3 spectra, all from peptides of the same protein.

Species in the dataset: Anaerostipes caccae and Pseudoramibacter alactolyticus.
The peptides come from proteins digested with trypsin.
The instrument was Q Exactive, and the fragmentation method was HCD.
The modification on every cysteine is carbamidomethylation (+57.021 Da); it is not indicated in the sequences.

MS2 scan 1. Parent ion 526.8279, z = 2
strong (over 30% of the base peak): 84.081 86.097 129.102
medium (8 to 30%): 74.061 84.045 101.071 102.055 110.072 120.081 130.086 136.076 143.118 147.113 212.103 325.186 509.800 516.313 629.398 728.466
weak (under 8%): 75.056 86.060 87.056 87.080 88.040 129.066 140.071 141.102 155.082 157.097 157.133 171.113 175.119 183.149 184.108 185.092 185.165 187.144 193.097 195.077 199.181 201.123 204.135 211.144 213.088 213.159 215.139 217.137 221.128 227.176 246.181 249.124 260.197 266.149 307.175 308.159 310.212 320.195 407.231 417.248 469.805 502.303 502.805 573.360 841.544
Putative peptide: NPLVIVGGGVK, probability 0.99
Annotation: imm. K-NH3 = 84.081 | imm. L/I = 86.097 | a1 = 87.056 | y1-H2O = 129.102 | y1-NH3 = 130.086 | y1 = 147.113 | int(VG) = 157.097 | int(PL-CO) = 183.149 | a2 = 184.108 | int(LV-CO) = 185.165 | b2-NH3 = 195.077 | int(PL) = 211.144 | b2 = 212.103 | int(LV) = 213.159 | y2 = 246.181 | b3-H2O = 307.175 | b3-NH3 = 308.159 | int(PLV) = 310.212 | b3 = 325.186 | b4-NH3 = 407.231 | y5 = 417.248 | y10++ = 469.805 | y6 = 516.313 | y7 = 629.398 | y8 = 728.466 | y9 = 841.544

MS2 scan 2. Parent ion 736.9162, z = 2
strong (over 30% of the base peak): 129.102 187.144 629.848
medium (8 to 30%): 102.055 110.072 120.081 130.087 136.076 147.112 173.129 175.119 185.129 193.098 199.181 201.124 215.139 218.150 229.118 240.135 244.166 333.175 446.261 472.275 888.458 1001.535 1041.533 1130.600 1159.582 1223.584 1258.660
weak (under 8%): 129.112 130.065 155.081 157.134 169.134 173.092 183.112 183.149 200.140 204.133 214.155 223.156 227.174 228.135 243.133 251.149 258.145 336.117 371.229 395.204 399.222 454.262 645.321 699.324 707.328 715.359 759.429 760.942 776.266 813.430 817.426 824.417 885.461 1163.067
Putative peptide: TIKELEEALIDAK, probability 0.99
Annotation: imm. E = 102.055 | y1-H2O = 129.102 | y1-NH3 = 130.087 | y1 = 147.112 | a2 = 187.144 | y2-H2O = 200.140 | y2-NH3 = 201.124 | b2 = 215.139 | y2 = 218.150 | y3 = 333.175 | int(IKE) = 371.229 | y4 = 446.261 | b4-H2O = 454.262 | b4 = 472.275 | y11++ = 629.848 | y7 = 759.429 | y8 = 888.458 | y9 = 1001.535 | y10 = 1130.600

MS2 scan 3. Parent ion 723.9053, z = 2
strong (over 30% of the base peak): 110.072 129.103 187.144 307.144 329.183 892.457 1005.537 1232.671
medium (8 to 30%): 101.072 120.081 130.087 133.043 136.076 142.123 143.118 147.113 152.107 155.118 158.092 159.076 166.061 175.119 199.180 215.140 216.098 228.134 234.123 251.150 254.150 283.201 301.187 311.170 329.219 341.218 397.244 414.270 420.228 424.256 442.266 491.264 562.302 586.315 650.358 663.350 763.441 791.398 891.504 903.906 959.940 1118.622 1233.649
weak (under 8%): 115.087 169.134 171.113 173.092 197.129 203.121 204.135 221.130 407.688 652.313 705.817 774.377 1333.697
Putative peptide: LTGGLITQTAALCK, probability 0.99
Annotation: imm. Q = 101.072 | y1-H2O = 129.103 | y1-NH3 = 130.087 | imm. C(cam) = 133.043 | int(GL-CO) = 143.118 | y1 = 147.113 | int(TG) = 159.076 | int(GL) = 171.113 | int(TA) = 173.092 | a2 = 187.144 | b2-H2O = 197.129 | b2 = 215.140 | int(TGG) = 216.098 | int(GGL) = 228.134 | b3-H2O = 254.150 | a4 = 301.187 | y2 = 307.144 | b4-H2O = 311.170 | b4 = 329.183 | int(GGLI) = 341.218 | a5 = 414.270 | y3 = 420.228 | b5-H2O = 424.256 | b5 = 442.266 | y4 = 491.264 | y5 = 562.302 | y6 = 663.350 | y7-NH3 = 774.377 | y8 = 892.457 | y9 = 1005.537 | y10 = 1118.622 | y12 = 1232.671

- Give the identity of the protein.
  Thiamine pyrophosphate enzyme, central domain protein (ANACAC_03486, B0MIN1, Anaerostipes caccae).

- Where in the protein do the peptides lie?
  NPLVIVGGGVK (233-243), LTGGLITQTAALCK (414-427), TIKELEEALIDAK (578-590).

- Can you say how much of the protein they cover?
  38 of the 645 residues, or 6%.